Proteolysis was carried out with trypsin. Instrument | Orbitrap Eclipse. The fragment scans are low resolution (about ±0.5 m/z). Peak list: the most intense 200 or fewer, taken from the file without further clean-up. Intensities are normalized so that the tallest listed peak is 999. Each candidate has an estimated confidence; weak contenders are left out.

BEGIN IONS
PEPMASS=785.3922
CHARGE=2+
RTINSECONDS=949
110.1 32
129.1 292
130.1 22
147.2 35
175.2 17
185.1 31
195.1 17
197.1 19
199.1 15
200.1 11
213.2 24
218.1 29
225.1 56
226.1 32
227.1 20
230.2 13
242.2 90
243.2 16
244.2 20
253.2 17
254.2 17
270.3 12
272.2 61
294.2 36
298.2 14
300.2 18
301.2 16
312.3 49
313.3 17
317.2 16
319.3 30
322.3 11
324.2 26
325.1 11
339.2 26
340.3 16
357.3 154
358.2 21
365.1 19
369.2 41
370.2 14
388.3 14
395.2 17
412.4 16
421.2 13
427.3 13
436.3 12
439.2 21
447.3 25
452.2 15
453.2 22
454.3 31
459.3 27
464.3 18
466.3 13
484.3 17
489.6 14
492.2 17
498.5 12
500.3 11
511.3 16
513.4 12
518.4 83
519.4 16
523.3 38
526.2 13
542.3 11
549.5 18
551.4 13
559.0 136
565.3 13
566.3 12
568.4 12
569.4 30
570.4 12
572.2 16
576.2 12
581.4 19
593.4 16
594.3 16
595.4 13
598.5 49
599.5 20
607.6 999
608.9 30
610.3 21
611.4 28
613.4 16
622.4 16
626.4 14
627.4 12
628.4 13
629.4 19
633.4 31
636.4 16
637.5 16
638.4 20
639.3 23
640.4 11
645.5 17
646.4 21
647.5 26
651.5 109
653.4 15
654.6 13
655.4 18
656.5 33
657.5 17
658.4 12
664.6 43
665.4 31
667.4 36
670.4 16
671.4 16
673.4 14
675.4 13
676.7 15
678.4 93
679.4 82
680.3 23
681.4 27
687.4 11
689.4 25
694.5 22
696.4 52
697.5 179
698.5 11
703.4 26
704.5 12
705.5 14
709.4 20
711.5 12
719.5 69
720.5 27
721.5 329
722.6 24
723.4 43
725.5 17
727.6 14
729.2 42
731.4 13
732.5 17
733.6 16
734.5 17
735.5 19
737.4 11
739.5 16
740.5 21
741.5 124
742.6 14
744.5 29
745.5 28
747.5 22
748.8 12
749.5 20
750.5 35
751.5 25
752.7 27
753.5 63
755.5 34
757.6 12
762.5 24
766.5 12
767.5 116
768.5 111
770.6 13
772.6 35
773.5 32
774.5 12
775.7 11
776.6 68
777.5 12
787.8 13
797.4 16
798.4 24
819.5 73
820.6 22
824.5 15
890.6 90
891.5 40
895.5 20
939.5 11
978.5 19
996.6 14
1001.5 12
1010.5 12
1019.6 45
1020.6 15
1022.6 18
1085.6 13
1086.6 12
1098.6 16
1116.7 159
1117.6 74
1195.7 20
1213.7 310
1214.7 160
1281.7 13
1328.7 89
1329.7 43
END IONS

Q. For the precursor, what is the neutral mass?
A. Subtract 1.00728 from the m/z and multiply the result by 2: 1568.770 Da.

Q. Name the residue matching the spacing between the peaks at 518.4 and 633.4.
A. Delta = 115.0; match: aspartate (D) (residue mass 115.0).

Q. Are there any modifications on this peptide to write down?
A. Nope.

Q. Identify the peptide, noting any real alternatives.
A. LKDPPEAGEDAGATAK
Reliability: 99%
Other contenders: none found

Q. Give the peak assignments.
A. [(129.1, "y1-H2O"), (147.2, "y1"), (242.2, "b2"), (319.3, "y3"), (339.2, "b3-H2O"), (357.3, "b3"), (358.2, "b3 iso1"), (447.3, "y5"), (454.3, "b4"), (518.4, "y6"), (519.4, "y6 iso1"), (559.0, "y12++"), (607.6, "y13++"), (633.4, "y7"), (744.5, "y8-H2O"), (762.5, "y8"), (819.5, "y9"), (820.6, "y9 iso1"), (890.6, "y10"), (891.5, "y10 iso1"), (1019.6, "y11"), (1020.6, "y11 iso1"), (1116.7, "y12"), (1117.6, "y12 iso1"), (1213.7, "y13"), (1214.7, "y13 iso1"), (1328.7, "y14"), (1329.7, "y14 iso1")]

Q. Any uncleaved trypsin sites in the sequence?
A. 1, namely after K2.

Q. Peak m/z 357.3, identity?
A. m/z 357.3 is identified as b3, representing the first 3 residues (LKD), charge 1+.

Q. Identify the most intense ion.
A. m/z 607.6 is labelled y13++, which refers to the last 13 residues (PPEAGEDAGATAK), charge 2+.